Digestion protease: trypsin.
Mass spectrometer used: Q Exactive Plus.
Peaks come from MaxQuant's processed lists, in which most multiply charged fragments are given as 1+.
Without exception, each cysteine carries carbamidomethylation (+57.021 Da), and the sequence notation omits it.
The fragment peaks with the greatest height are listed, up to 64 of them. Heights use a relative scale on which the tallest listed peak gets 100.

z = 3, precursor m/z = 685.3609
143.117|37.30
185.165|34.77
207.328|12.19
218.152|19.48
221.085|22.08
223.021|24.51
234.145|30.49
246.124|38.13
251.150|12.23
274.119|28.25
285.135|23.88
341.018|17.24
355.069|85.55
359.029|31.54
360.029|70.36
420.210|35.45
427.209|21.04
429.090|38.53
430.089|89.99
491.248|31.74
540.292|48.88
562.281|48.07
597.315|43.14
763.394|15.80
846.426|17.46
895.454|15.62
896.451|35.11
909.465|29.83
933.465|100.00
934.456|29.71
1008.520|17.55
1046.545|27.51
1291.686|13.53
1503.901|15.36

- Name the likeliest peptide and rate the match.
  FHAAIGPSQVLSGNIAAGESK (prob. 99%)

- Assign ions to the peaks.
  933.465	y10
540.292	b5
562.281	y6
597.315	b6
246.124	y5(2+)
420.210	y4
491.248	y5
234.145	y2
909.465	b9
1046.545	y11
285.135	b2
427.209	b4
1008.520	b10
846.426	y9
763.394	b8-H2O

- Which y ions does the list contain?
  y2, y4, y5, y6, y9, y10 and y11.

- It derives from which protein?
  Copper-containing nitrite reductase (nirK, A0A060HKX3), residues 105 to 125.

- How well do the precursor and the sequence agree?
  The error is +0.8 ppm relative to the theoretical m/z of 685.3604.